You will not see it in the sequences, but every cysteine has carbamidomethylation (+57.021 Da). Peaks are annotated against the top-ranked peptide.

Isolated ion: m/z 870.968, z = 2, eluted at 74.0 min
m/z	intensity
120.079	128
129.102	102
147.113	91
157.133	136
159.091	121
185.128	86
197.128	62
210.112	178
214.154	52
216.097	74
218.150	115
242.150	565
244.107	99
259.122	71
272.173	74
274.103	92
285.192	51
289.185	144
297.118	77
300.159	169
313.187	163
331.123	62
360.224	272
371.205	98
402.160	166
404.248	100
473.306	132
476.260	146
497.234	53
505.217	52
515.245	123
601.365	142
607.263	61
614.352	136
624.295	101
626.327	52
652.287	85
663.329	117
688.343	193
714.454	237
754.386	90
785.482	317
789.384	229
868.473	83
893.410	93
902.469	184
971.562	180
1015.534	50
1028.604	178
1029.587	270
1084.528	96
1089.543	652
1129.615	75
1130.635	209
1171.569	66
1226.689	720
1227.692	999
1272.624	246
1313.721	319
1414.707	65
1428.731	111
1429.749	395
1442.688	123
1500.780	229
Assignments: 147.113 -> y1 +K, 218.150 -> y2 +A, 289.185 -> y3 +A, 360.224 -> y4 +A, 473.306 -> y5 +I, 601.365 -> y6 +Q, 714.454 -> y7 +L, 785.482 -> y8 +A, 971.562 -> y9 +W, 1226.689 -> y12 +PTG, 1313.721 -> y13 +S, 1428.731 -> y14 +D, 242.150 -> b3 +GAI, 313.187 -> b4 +A, 515.245 -> b6 +DS, 129.102 -> y1-H2O, 497.234 -> b6-H2O, 214.154 -> a3, 285.192 -> a4, 274.103 -> internal-ADS, 371.205 -> internal-WAL, 626.327 -> internal-PTGWAL, 159.091 -> immonium W, 1227.692 -> y12 isotope
Peptide call: GAIADSPTGWALQIAAAK
Probability correct: 99%
PTMs: none | Intensity explained: 48% | Source protein: Nephrocystin 3-like N-terminal domain-containing protein (SMACR_04673, A0A8S8ZQF2) | Taxon: Sordaria macrospora | Precursor neutral mass: 1739.921 Da | Residues whose order the peaks leave open: G1-I3, P7-G9
Another precursor seems to contribute: WGFGGFPVTESGDIGSK, 2+, precursor 870.92. Ions: 244.107 -> b2, 404.248 -> y4, 505.217 -> b5, 652.287 -> b6, 663.329 -> y7, 1089.543 -> y11

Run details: The sample under study is from Sordaria macrospora. Conditions of this sample: strain: R19027 (wild type); genotype: wild type; genome: PRJNA391581; material: mycelium; time: 7 days; medium: BMM liquid medium; method: trypsin digestion, pH 8. The peptides come from proteins digested with trypsin.